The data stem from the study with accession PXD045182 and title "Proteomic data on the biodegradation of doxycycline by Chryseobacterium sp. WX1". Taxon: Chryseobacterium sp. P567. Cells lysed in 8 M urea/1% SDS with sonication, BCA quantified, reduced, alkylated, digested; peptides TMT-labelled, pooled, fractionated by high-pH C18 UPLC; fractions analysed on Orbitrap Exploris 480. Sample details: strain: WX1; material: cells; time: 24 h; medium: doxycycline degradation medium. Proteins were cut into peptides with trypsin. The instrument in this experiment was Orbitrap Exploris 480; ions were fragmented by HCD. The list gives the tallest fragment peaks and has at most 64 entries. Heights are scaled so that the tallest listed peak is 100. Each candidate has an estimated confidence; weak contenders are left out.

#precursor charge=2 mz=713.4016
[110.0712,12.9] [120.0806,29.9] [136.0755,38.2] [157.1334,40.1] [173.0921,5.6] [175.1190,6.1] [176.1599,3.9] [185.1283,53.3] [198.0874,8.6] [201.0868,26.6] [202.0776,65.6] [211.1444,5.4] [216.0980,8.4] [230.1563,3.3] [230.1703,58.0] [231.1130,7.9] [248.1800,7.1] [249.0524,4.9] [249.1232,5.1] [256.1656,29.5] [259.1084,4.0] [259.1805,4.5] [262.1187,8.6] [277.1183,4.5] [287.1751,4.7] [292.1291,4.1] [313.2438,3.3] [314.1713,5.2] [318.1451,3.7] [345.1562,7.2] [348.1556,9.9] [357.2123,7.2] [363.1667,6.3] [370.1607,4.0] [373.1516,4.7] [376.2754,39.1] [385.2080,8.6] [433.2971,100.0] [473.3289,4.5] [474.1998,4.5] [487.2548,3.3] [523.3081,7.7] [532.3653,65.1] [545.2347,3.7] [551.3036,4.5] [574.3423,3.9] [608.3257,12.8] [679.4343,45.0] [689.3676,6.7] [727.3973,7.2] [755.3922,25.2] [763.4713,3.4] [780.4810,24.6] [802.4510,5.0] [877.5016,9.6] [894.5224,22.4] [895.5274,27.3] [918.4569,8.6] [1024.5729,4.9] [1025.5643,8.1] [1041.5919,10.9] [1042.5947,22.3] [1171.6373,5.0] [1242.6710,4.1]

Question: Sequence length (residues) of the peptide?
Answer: Its length is 11 residues.

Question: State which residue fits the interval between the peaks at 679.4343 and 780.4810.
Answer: That is a gap of 101.0467, so it matches threonine (T) (residue mass 101.0477).

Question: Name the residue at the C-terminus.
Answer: Lysine (K)

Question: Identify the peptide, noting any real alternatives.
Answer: ALAEFNTFVGK(tmt), probability 0.99

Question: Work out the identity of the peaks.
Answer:
immonium F 120.08
a2 157.13
internal-AE-CO 173.09
b2 185.13
internal-NT-H2O 198.09
internal-AE 201.09
internal-NT 216.10
tag ion 230.17
internal-TF-H2O 231.11
internal-TF 249.12
b3 256.17
internal-EF-H2O 259.11
internal-FN 262.12
internal-EF 277.12
internal-LAE 314.17
internal-FNT-H2O 345.16
internal-AEF 348.16
a4 357.21
internal-FNT 363.17
y1 376.28
b4 385.21
y2 433.30
y3 532.37
y4 679.43
y5 780.48
y6-NH3 877.50
y6 894.52
y7-NH3 1024.57
y7 1041.59

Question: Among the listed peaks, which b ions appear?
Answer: b2, b3 and b4.

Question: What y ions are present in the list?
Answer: y1, y2, y3, y4, y5, y6 and y7.

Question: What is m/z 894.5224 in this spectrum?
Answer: The identity of the m/z 894.5224 peak is y6: the last 6 residues (NTFVGK), charge 1+.